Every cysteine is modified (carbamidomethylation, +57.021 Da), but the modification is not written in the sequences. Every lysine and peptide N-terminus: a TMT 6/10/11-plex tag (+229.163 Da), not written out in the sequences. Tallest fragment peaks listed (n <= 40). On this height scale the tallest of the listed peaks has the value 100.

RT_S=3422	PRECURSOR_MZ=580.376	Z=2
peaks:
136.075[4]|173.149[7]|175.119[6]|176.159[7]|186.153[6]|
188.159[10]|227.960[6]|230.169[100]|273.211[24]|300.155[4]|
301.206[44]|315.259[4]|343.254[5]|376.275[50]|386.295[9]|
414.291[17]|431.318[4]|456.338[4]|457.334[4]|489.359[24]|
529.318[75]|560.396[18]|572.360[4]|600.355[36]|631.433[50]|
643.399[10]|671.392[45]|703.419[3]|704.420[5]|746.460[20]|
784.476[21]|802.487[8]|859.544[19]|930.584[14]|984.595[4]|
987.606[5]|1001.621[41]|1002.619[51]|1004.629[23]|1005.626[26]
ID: ALDAALK
Chance of being right: 99%
Matched intensity: 70%
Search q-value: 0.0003
Neutral mass: 1158.737 Da
Order not shown by the fragments: none
Matched peaks: 230.169 = whole tag; 273.211 = a1; 300.155 = int LDA; 301.206 = b1; 376.275 = y1; 386.295 = a2; 414.291 = b2; 489.359 = y2; 529.318 = b3; 560.396 = y3; 572.360 = a4; 600.355 = b4; 631.433 = y4; 643.399 = a5; 671.392 = b5; 746.460 = y5; 784.476 = b6; 859.544 = y6

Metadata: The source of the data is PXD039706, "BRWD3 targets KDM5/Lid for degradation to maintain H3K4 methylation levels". Origin (species): Drosophila melanogaster. Sample conditions: material: embryos; time: 18-24 h after egg laying; extract: anti-HA immunoprecipitation; mixed conditions: BRWD3-HA IP and Oregon-R control IP, 3 replicates each. Enzymatic digestion was performed using trypsin. The measurements used Orbitrap Fusion as the mass spectrometer and HCD for fragmentation.